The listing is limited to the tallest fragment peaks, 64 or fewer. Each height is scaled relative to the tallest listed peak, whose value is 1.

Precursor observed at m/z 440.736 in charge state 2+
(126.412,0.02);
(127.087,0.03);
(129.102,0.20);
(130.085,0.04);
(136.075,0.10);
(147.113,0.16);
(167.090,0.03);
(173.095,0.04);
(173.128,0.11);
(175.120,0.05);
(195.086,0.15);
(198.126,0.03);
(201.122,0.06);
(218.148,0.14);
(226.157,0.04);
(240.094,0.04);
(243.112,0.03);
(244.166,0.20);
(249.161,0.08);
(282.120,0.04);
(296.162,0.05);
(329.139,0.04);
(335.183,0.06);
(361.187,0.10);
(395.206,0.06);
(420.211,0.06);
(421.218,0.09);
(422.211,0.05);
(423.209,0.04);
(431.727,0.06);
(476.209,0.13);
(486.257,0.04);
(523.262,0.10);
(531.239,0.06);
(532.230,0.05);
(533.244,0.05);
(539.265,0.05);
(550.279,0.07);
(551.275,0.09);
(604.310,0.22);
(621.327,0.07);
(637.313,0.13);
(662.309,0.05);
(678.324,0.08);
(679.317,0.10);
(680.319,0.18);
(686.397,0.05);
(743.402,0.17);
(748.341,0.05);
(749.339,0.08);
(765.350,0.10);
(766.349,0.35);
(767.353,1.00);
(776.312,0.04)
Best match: HGSLGANPK
Posterior probability: 99%
Matched intensity: 26%
Bonds covered: 7 of 8
From protein: Fructose-2,6-bisphosphatase TIGAR (Tigar, Q8BZA9)
Protein positions: 175-183
Order taken from the database: G5-A6
Annotation:
(126.412,0.02) (n/a);
(127.087,0.03) (n/a);
(129.102,0.20) (y1-18);
(130.085,0.04) (y1-17);
(136.075,0.10) (n/a);
(147.113,0.16) (y1);
(167.090,0.03) (a2);
(173.095,0.04) (n/a);
(173.128,0.11) (n/a);
(175.120,0.05) (n/a);
(195.086,0.15) (b2);
(198.126,0.03) (n/a);
(201.122,0.06) (n/a);
(218.148,0.14) (n/a);
(226.157,0.04) (y2-18);
(240.094,0.04) (n/a);
(243.112,0.03) (n/a);
(244.166,0.20) (y2);
(249.161,0.08) (n/a);
(282.120,0.04) (b3);
(296.162,0.05) (n/a);
(329.139,0.04) (n/a);
(335.183,0.06) (y7-17^2+);
(361.187,0.10) (n/a);
(395.206,0.06) (b4);
(420.211,0.06) (n/a);
(421.218,0.09) (n/a);
(422.211,0.05) (n/a);
(423.209,0.04) (n/a);
(431.727,0.06) (precursor-18^2+);
(476.209,0.13) (n/a);
(486.257,0.04) (n/a);
(523.262,0.10) (b6);
(531.239,0.06) (n/a);
(532.230,0.05) (n/a);
(533.244,0.05) (n/a);
(539.265,0.05) (n/a);
(550.279,0.07) (n/a);
(551.275,0.09) (n/a);
(604.310,0.22) (n/a);
(621.327,0.07) (n/a);
(637.313,0.13) (b7);
(662.309,0.05) (n/a);
(678.324,0.08) (n/a);
(679.317,0.10) (n/a);
(680.319,0.18) (n/a);
(686.397,0.05) (n/a);
(743.402,0.17) (y8);
(748.341,0.05) (n/a);
(749.339,0.08) (n/a);
(765.350,0.10) (n/a);
(766.349,0.35) (n/a);
(767.353,1.00) (n/a);
(776.312,0.04) (n/a)

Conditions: This sample is of Mus musculus origin. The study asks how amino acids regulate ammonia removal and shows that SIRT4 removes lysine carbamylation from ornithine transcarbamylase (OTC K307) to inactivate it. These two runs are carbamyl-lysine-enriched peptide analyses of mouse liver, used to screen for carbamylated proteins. Sample details: material: liver; extract: carbamyl-lysine peptide immunoenrichment. For digestion, trypsin was used. Tandem mass spectra were obtained on Orbitrap Fusion Lumos by means of HCD fragmentation.